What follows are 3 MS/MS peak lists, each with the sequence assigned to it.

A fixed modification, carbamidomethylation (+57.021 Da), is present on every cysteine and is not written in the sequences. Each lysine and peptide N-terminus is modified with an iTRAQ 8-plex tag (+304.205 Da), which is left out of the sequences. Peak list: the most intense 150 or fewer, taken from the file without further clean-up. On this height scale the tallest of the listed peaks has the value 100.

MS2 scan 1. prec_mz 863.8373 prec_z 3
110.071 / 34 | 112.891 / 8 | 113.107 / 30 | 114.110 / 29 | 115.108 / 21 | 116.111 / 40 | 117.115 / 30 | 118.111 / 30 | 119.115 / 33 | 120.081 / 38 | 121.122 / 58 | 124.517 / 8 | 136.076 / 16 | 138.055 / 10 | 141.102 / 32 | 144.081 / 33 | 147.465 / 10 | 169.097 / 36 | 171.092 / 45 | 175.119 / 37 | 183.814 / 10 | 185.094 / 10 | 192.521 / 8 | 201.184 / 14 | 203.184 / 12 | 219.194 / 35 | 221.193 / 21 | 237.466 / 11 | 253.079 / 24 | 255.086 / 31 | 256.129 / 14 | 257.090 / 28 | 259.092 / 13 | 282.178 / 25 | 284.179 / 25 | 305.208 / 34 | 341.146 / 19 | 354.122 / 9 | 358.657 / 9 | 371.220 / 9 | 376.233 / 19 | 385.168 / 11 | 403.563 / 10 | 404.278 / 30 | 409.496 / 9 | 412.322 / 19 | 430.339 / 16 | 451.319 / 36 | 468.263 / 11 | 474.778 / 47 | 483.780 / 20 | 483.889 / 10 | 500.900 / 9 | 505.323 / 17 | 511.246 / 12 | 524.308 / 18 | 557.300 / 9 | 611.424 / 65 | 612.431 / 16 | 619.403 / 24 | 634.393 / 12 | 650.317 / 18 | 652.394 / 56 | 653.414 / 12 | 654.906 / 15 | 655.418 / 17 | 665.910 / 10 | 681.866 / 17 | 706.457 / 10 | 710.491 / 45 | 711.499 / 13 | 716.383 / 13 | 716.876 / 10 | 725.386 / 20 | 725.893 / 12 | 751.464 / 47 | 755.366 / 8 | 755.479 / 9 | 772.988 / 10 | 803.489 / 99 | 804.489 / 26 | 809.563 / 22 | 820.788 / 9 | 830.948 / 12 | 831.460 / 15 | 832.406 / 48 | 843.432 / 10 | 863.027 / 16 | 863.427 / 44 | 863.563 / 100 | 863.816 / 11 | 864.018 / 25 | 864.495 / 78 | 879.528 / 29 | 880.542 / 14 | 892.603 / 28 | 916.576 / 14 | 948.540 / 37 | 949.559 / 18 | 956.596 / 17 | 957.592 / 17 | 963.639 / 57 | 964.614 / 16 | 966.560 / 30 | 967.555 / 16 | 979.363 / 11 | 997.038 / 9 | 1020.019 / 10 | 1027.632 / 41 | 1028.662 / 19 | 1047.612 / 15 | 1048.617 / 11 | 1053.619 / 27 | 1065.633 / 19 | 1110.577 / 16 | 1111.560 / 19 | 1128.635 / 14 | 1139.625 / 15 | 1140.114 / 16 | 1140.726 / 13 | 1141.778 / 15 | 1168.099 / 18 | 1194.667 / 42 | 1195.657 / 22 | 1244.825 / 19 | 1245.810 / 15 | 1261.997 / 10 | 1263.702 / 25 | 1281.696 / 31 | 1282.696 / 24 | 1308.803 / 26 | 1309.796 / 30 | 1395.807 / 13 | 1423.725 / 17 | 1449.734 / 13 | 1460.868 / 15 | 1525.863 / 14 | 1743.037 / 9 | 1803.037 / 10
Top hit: VTFVQSVESPALAM[Oxidation]VVPLLLR
Chance of being right: 0.99
Mods: oxidation on M14
Mass error: -0.7 ppm
Cleavages seen: 16 of 20
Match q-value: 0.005
Neutral mass: 2588.490 Da
Interpreted peaks: y1 175.119, y5 611.424, y6 710.491, y7 809.563, y8 956.596, y9 1027.632, y10 1140.726, y12 1308.803, y12(2+) 654.906, b1 404.278, b2 505.323, b3 652.394, b4 751.464, b5 879.528, b6 966.560, b7 1065.633, b8 1194.667, b9 1281.696, y8-CH4SO 892.603, y9-CH4SO 963.639, b3-H2O 634.393, b6-H2O 948.540, b7-H2O 1047.612, b9-H2O 1263.702, internal-SPA 256.129, reporter ion 113.107, reporter ion 114.110, reporter ion 115.108, reporter ion 116.111, reporter ion 117.115, reporter ion 118.111, reporter ion 119.115, reporter ion 121.122, y5 M+1 612.431, y6 M+1 711.499, y8 M+1 957.592, b6 M+1 967.555, b7-H2O M+1 1048.617, b9 M+1 1282.696, y12 M+1 1309.796

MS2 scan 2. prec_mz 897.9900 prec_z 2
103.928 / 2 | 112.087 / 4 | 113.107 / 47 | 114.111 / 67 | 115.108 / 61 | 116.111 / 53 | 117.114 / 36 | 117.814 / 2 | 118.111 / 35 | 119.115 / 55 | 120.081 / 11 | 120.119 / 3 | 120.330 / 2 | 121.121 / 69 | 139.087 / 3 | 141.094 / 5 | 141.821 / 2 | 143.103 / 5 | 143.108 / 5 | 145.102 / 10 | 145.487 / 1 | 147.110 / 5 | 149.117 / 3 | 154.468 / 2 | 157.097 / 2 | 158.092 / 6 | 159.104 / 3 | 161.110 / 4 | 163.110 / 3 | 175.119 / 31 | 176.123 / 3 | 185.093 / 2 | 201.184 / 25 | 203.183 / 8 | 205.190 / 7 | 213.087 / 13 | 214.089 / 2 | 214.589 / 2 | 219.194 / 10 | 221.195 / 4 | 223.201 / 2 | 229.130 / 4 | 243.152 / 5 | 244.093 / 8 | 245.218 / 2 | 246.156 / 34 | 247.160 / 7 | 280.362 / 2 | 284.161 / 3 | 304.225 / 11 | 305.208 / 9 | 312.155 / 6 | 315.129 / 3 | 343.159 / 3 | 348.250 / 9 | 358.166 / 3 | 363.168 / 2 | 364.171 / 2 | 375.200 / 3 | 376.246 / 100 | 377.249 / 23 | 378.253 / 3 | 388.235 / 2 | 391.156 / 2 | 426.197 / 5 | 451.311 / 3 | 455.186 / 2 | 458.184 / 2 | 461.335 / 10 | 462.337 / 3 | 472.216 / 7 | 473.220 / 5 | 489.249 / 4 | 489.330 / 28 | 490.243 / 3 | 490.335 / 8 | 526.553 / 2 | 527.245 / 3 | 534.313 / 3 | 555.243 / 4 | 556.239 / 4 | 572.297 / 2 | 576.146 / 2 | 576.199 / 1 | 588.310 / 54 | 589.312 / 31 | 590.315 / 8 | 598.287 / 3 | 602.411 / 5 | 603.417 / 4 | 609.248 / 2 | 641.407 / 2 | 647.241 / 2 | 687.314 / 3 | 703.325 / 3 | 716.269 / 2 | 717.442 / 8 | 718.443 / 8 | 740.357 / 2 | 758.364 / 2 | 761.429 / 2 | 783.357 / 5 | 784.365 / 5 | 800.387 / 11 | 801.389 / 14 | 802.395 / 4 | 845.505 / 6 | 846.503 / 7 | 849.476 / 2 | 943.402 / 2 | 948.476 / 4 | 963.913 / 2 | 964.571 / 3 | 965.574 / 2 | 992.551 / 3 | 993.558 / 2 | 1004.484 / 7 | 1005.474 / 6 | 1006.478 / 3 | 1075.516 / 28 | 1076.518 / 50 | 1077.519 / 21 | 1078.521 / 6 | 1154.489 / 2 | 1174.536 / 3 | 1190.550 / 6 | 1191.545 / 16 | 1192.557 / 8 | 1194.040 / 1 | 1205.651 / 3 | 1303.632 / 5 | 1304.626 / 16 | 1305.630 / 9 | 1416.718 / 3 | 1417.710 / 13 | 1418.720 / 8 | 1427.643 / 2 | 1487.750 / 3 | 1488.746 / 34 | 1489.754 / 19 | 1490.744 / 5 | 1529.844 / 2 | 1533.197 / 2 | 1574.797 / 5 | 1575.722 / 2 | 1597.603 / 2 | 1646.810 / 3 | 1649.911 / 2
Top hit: AIIDAGFPDVNEAR selected as M+3
Chance of being right: 0.99
Mods: only the fixed ones
Cleavages seen: 13 of 13
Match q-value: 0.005
Neutral mass: 1793.965 Da (M+3 peak)
Interpreted peaks: y1 175.119, y2 246.156, y3 375.200, y4 489.249, y5 588.310, y6 703.325, y7 800.387, y9 1004.484, y10 1075.516, y11 1190.550, y12 1303.632, y13 1416.718, b1 376.246, b2 489.330, b3 602.411, b4 717.442, b6 845.505, y1-NH3 158.092, y2-NH3 229.130, y3-NH3 358.166, y4-NH3 472.216, y7-NH3 783.357, a1 348.250, a2 461.335, internal-PD-CO 185.093, internal-PD 213.087, internal-NE 244.093, internal-PDV 312.155, internal-NEA 315.129, internal-VNE 343.159, internal-PDVN 426.197, internal-PDVNE 555.243, immonium R-NH3 112.087, reporter ion 113.107, reporter ion 114.111, reporter ion 115.108, reporter ion 116.111, reporter ion 117.114, reporter ion 118.111, reporter ion 119.115, reporter ion 120.119, reporter ion 121.121, y1 M+1 176.123, internal-PD M+1 214.089, y2 M+1 247.160, b1 M+1 377.249, b1 M+2 378.253, a2 M+1 462.337, b2 M+1 490.335, y5 M+1 589.312, y5 M+2 590.315, b3 M+1 603.417, b4 M+1 718.443, y7-NH3 M+1 784.365, y7 M+1 801.389, y7 M+2 802.395, b6 M+1 846.503, y10 M+1 1076.518, y10 M+2 1077.519, y10 M+3 1078.521, y11 M+1 1191.545, y11 M+2 1192.557, y12 M+1 1304.626, y12 M+2 1305.630, y13 M+1 1417.710, y13 M+2 1418.720

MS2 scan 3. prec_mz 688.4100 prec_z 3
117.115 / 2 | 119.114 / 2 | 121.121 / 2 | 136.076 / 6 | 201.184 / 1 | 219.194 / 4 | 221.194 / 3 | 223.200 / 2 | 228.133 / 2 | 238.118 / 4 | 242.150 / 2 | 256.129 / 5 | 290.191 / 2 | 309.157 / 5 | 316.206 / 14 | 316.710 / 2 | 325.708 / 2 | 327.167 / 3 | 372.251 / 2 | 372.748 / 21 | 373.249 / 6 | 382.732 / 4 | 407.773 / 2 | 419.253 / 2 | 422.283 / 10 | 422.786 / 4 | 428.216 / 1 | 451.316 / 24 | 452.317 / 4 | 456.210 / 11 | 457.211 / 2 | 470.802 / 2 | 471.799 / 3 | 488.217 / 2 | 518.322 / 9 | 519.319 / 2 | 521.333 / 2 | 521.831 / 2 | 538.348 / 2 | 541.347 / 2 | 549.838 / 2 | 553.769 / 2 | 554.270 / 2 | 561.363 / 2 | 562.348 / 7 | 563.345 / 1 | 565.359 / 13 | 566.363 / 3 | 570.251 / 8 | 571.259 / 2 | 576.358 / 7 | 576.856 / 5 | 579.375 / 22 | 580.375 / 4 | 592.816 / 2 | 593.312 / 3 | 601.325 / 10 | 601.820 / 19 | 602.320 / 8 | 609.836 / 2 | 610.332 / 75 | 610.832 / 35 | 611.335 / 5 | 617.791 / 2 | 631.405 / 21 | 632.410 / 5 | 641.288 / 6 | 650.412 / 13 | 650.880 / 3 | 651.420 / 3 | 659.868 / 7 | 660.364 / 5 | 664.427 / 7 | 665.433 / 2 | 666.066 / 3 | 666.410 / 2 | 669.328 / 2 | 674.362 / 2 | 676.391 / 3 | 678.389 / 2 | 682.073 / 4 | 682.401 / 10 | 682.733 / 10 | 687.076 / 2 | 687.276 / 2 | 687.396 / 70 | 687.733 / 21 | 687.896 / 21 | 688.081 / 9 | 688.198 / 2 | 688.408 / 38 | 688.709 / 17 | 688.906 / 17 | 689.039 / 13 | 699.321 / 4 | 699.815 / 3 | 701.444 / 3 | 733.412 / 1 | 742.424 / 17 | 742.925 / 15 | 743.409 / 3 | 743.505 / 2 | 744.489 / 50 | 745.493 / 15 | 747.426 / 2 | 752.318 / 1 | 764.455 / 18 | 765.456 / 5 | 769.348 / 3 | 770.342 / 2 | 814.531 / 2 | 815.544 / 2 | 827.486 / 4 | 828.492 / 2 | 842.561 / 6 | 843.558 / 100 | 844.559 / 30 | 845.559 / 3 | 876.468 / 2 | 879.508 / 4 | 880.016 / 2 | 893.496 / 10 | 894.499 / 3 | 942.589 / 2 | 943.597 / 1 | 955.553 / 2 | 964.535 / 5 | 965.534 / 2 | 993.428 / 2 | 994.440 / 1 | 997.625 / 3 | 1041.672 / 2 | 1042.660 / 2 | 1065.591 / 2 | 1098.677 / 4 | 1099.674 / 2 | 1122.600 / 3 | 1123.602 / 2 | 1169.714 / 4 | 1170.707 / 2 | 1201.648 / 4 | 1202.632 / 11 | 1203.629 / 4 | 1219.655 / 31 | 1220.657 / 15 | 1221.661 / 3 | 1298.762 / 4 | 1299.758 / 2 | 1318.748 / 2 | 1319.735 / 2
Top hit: NVLIVPGTAENAQK selected as M+1
Chance of being right: 0.99
Mods: only the fixed ones
Cleavages seen: 13 of 13
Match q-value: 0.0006
Neutral mass: 2062.208 Da (M+1 peak)
Interpreted peaks: y1 451.316, y2 579.375, y2(2+) 290.191, y3 650.412, y3(2+) 325.708, y4 764.455, y4(2+) 382.732, y5 893.496, y6 964.535, y7 1065.591, y8 1122.600, y9 1219.655, y9(2+) 610.332, y10(2+) 659.868, b1 419.253, b2 518.322, b3 631.405, b4 744.489, b5 843.558, b7 997.625, b8 1098.677, b9 1169.714, b10 1298.762, y2-H2O 561.363, y2-NH3 562.348, y4-NH3 747.426, y5-NH3 876.468, y9-H2O 1201.648, y9-NH3 1202.632, y9-H2O(2+) 601.325, y9-NH3(2+) 601.820, precursor-H2O(3+) 682.073, precursor-NH3(3+) 682.401, internal-PGT-H2O 238.118, internal-PGT 256.129, internal-PGTA 327.167, internal-PGTAE 456.210, internal-PGTAEN 570.251, reporter ion 117.115, reporter ion 119.114, reporter ion 121.121, y1 M+1 452.317, internal-PGTAE M+1 457.211, internal-PGTAEN M+1 571.259, y2 M+1 580.375, y9-NH3(2+) M+1 602.320, y9(2+) M+1 610.832, y9(2+) M+2 611.335, b3 M+1 632.410, y3 M+1 651.420, y10(2+) M+1 660.364, precursor-NH3(3+) M+1 682.733, b4 M+1 745.493, y4 M+1 765.456, b5 M+1 844.559, b5 M+2 845.559, y5 M+1 894.499, y6 M+1 965.534, b8 M+1 1099.674, y8 M+1 1123.602, b9 M+1 1170.707, y9-NH3 M+1 1203.629, y9 M+1 1220.657, y9 M+2 1221.661, b10 M+1 1299.758

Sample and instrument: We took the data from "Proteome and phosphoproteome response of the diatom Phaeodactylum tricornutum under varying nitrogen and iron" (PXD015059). Derived from Phaeodactylum tricornutum. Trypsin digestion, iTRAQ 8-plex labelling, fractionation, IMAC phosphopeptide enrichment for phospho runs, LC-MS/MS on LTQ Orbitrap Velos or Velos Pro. Enzymatic digestion was performed using trypsin. Mass spectrometer used: LTQ Orbitrap Velos.